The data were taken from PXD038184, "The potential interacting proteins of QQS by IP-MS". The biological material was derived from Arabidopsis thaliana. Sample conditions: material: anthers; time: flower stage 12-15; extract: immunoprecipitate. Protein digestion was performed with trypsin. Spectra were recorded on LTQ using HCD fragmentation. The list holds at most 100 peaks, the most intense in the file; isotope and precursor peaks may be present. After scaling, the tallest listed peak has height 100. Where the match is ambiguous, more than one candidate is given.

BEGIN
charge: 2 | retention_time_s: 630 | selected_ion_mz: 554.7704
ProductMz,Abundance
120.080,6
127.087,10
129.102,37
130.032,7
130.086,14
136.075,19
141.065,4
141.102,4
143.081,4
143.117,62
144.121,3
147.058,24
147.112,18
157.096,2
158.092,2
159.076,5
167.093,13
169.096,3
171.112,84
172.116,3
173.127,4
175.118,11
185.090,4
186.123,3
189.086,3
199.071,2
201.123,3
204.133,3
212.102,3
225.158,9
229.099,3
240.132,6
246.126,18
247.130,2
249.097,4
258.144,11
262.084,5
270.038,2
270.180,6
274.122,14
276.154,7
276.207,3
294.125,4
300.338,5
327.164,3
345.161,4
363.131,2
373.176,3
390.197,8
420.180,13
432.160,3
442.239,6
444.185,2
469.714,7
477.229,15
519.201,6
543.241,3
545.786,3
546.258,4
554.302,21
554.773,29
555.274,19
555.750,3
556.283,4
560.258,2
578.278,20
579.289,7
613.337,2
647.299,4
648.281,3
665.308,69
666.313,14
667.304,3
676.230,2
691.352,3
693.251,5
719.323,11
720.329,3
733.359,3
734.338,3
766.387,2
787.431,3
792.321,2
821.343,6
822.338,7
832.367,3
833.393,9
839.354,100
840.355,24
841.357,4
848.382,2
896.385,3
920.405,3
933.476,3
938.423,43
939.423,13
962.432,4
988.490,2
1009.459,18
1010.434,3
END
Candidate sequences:
1. VAVC(pam)STSNEK: 90%
Modifications: propionamide on C4; Molecular formula: C44H77N13O18S; Monoisotopic mass: 1107.5230 Da; Precursor error: +2.9 ppm; Matched intensity: 64%; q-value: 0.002; Order taken from the database: none
Interpreted peaks: y1-H2O (129.102); y1-NH3 (130.086); a2 (143.117); a2 M+1 (144.121); y1 (147.112); b2 (171.112); b2 M+1 (172.116); int(ST) (189.086); int(VC(pam)-CO) (246.126); int(VC(pam)-CO) M+1 (247.130); y2-H2O (258.144); int(C(pam)S) (262.084); b3 (270.180); int(VC(pam)) (274.122); y2 (276.154); int(AVC(pam)) (345.161); int(C(pam)ST) (363.131); y3 (390.197); y7++ (420.180); y8++ (469.714); y4 (477.229); prec-NH3++ (546.258); y5 (578.278); y6-H2O (647.299); y6-NH3 (648.281); y6 (665.308); y6 M+1 (666.313); y7-H2O (821.343); y7 (839.354); y7 M+1 (840.355); y7 M+2 (841.357); y8-H2O (920.405); y8 (938.423); y8 M+1 (939.423); y9 (1009.459)